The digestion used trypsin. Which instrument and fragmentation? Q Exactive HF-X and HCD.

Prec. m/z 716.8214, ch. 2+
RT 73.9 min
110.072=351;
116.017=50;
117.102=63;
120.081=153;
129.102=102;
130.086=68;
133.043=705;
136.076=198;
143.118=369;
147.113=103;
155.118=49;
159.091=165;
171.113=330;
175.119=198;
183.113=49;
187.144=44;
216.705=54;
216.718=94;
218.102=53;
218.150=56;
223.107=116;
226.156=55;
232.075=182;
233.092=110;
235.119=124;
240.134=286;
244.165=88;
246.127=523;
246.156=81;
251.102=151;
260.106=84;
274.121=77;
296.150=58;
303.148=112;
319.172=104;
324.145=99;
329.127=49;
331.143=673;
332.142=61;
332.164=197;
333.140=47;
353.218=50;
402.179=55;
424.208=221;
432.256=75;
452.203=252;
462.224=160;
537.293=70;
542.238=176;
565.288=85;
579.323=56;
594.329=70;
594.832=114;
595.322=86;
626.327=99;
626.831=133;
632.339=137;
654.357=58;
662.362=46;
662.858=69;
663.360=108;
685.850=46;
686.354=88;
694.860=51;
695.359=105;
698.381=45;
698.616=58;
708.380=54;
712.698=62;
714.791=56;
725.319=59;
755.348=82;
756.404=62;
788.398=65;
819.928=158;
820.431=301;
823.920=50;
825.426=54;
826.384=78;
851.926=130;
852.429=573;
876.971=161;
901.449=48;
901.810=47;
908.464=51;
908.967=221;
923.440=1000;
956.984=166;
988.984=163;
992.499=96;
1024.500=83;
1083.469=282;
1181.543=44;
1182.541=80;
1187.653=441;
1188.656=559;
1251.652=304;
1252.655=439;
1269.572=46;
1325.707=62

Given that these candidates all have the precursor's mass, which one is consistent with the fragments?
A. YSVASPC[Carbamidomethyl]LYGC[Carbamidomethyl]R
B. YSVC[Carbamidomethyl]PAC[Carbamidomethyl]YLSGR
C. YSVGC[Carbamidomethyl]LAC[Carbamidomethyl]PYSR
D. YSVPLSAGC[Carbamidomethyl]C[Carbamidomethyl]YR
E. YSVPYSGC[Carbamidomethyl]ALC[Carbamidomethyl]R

B, peptide YSVC[Carbamidomethyl]PAC[Carbamidomethyl]YLSGR. Matched b and y ions: 6 for A, 13 for B, 6 for C, 6 for D and 6 for E.

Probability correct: 0.99
Annotation: 133.04 = imm. C(cam), 136.08 = imm. Y, 175.12 = y1, 223.11 = a2, 233.09 = b2-H2O, 251.10 = b2, 319.17 = y3, 329.13 = internal-C[Carbamidomethyl]PA, 332.16 = b3-H2O, 432.26 = y4, 462.22 = y8 2+, 542.24 = y9 2+, 595.32 = y5, 755.35 = y6, 826.38 = y7, 923.44 = y8, 1083.47 = y9, 1182.54 = y10, 1269.57 = y11